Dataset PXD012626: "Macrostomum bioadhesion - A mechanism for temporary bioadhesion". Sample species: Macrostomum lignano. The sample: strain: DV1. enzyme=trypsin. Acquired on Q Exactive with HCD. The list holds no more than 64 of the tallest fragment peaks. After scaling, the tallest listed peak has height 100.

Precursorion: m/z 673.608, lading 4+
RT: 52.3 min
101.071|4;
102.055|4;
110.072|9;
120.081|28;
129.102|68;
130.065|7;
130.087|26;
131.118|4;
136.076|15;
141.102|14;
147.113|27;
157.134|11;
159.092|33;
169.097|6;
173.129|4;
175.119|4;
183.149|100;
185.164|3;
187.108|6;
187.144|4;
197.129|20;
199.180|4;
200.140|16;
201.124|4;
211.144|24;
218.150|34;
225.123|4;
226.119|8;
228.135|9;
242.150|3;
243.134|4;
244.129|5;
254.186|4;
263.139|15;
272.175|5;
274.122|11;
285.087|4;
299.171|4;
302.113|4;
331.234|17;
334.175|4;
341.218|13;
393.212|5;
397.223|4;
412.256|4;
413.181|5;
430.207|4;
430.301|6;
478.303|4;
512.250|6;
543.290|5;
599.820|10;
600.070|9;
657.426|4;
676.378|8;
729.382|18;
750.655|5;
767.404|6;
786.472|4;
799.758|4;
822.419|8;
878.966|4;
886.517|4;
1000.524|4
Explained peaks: y1 +K = 147.11, y2 +A = 218.15, y3 +I = 331.23, y4 +V = 430.30, y6 +NI = 657.43, y7 +E = 786.47, y12 2+ = 729.38, y14 2+ +GE = 822.42, y15 2+ +L = 878.97, y17 2+ +DK = 1000.52, y20 4+ +PIW = 599.82, b2 +(-17.03)-QL = 225.12, b4 +AP = 393.21, y1-H2O = 129.10, y1-NH3 = 130.09, y2-H2O = 200.14, y2-NH3 = 201.12, a2 = 197.13, internal-PIW = 397.22, internal-WDK = 430.21, internal-PIWD = 512.25, internal-IWDK = 543.29, immonium Q = 101.07, immonium E = 102.06, immonium H = 110.07, immonium Y = 136.08, immonium W = 159.09, y20 4+ isotope = 600.07
Rank 1: (-17.03)-QLAPIWDKLGEEYKNHENIVIAK
Chance of being right: 99%
Modifications: cyclisation to pyroglutamate on the N-terminus | Molecular formula: C124H191N31O36 | Residues the ladder does not order: Q1-L2, I5-W6, D7-K8, G10-E11, E12-H16, N18-I19